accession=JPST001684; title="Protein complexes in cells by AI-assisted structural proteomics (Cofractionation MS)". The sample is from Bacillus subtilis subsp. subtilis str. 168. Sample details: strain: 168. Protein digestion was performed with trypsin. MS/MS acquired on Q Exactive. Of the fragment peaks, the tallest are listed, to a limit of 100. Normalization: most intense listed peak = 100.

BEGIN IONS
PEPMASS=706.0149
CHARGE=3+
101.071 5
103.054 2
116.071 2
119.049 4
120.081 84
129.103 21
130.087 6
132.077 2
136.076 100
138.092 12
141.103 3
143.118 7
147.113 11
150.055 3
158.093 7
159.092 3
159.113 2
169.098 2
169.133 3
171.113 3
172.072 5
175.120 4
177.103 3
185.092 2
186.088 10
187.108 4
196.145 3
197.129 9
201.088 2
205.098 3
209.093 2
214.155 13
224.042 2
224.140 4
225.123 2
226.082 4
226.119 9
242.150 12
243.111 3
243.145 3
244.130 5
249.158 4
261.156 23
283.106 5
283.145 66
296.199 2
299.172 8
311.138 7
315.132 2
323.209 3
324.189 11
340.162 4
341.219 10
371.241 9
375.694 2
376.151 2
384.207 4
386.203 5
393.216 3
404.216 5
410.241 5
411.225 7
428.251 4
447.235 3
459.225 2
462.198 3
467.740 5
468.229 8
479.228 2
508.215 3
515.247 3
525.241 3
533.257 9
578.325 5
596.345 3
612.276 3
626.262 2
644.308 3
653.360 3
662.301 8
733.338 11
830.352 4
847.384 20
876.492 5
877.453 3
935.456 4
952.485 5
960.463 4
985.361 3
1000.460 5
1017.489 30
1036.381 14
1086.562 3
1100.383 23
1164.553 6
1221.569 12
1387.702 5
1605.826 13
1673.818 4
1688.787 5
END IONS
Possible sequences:
1. QLVSPAGNQGFGLNAEEE(me)NK (probable, 90%)
PTMs: methylation on E18; Formula: C90H142N26O33; Calculated monoisotopic mass: 2115.0233 Da; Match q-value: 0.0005; Protein: Aconitate hydratase A (citB, P09339); Species: Bacillus subtilis; Precursor neutral mass: 2115.023 Da; Order taken from the database: Q1-L2, P5-A6, N8-Q9
Assignments: {"101.07": "a(1)", "120.08": "imm(F)", "129.10": "y(1)-18", "130.09": "y(1)-17", "141.10": "internal PA-28", "143.12": "internal GL-28", "147.11": "y(1)", "158.09": "internal QG-28", "159.11": "internal VS-28", "169.10": "internal PA", "171.11": "internal GL", "172.07": "internal GN", "177.10": "internal GF-28", "185.09": "internal SP", "186.09": "internal QG", "187.11": "internal VS", "201.09": "internal AE", "205.10": "internal GF", "214.16": "a(2)", "224.14": "b(2)-18", "225.12": "b(2)-17", "226.12": "internal PAG", "242.15": "b(2)", "243.11": "internal NQ", "243.15": "y(2)-18", "244.13": "y(2)-17", "261.16": "y(2)", "299.17": "internal LNA", "315.13": "internal NAE", "323.21": "b(3)-18", "324.19": "b(3)-17", "340.16": "internal PAGN", "341.22": "b(3)", "386.20": "y(3)-18", "404.22": "y(3)", "410.24": "b(4)-18", "411.23": "b(4)-17", "428.25": "b(4)", "515.25": "y(4)-18", "525.24": "internal PAGNQG", "533.26": "y(4)", "578.33": "b(6)-18", "596.35": "b(6)", "653.36": "b(7)", "662.30": "y(5)", "733.34": "y(6)", "830.35": "y(7)-17", "847.38": "y(7)", "877.45": "b(9)-18", "935.46": "b(10)-17", "952.49": "b(10)", "960.46": "y(8)", "1000.46": "y(9)-17", "1017.49": "y(9)", "1164.55": "y(10)", "1221.57": "y(11)", "1688.79": "y(16)"}